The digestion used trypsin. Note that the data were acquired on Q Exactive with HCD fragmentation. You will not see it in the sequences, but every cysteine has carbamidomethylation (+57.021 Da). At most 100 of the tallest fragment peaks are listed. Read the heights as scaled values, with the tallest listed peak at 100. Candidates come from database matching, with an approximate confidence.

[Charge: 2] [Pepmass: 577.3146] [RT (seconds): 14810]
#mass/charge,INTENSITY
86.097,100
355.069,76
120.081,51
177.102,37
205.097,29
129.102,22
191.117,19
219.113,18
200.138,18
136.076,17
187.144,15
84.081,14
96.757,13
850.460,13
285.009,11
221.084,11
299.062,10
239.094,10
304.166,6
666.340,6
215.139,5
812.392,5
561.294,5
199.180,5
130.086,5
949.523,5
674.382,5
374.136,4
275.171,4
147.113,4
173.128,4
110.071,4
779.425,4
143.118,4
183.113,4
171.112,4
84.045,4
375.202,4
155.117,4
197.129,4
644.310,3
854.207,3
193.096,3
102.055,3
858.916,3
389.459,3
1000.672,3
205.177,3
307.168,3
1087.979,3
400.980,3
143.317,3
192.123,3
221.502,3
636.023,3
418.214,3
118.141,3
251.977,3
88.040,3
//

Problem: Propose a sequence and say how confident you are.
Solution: GFVALYDLAGK
Certainty: 99%

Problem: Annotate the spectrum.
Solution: 84.08 K-NH3 immonium, 86.10 L/I immonium, 88.04 D immonium, 120.08 F immonium, 129.10 y1-H2O, 130.09 y1-NH3, 136.08 Y immonium, 143.12 int(VA-CO), 147.11 y1, 171.11 int(VA), 177.10 a2, 205.10 b2, 275.17 y3, 304.17 b3, 375.20 b4, 666.34 y6, 779.43 y7, 850.46 y8, 949.52 y9

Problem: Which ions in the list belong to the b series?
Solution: b2, b3 and b4.

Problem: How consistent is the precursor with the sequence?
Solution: The computed m/z is 577.3162; the error is therefore -2.8 ppm.

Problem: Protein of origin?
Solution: Lethal giant larvae homologue 2 domain-containing protein (TRIADDRAFT_31093, B3S8G3, Trichoplax adhaerens), residues 177 to 187.